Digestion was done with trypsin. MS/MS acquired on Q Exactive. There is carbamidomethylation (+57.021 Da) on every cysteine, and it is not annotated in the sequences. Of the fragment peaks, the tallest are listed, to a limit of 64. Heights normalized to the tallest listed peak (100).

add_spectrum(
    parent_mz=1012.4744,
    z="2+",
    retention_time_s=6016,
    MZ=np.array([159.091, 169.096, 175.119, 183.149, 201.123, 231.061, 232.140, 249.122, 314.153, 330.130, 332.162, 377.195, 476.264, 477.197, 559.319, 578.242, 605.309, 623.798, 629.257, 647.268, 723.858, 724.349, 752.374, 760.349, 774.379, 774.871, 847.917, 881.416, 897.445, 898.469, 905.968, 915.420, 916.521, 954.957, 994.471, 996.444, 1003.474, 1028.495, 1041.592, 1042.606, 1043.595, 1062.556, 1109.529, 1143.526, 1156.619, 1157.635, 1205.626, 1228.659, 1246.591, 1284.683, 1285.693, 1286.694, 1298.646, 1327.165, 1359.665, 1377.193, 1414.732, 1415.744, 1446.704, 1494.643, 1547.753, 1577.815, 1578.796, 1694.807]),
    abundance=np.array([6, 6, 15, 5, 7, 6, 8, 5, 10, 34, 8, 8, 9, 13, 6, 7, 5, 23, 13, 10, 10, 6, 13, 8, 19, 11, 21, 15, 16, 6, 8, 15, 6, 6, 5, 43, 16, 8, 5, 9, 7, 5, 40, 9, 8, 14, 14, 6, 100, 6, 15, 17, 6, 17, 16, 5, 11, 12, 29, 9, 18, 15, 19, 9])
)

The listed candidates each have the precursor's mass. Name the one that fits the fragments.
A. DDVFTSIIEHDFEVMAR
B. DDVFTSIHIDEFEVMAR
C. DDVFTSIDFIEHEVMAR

B, namely DDVFTSIHIDEFEVMAR. Count the b and y ions that match: 20 for A, 26 for B and 19 for C.

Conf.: confident
Assigned peaks: 175.119 = y1; 201.123 = int(SI); 231.061 = b2; 249.122 = int(FT); 330.130 = b3; 377.195 = y3; 476.264 = y4; 477.197 = b4; 578.242 = b5; 605.309 = y5; 623.798 = y10^2+; 647.268 = b6-H2O; 723.858 = y12^2+; 752.374 = y6; 760.349 = b7-H2O; 774.379 = y13^2+; 847.917 = y14^2+; 881.416 = y7; 897.445 = y15^2+; 915.420 = b8; 954.957 = y16^2+; 996.444 = y8; 1003.474 = precursor-H2O^2+; 1028.495 = b9; 1109.529 = y9; 1143.526 = b10; 1246.591 = y10; 1359.665 = y11; 1446.704 = y12; 1547.753 = y13; 1694.807 = y14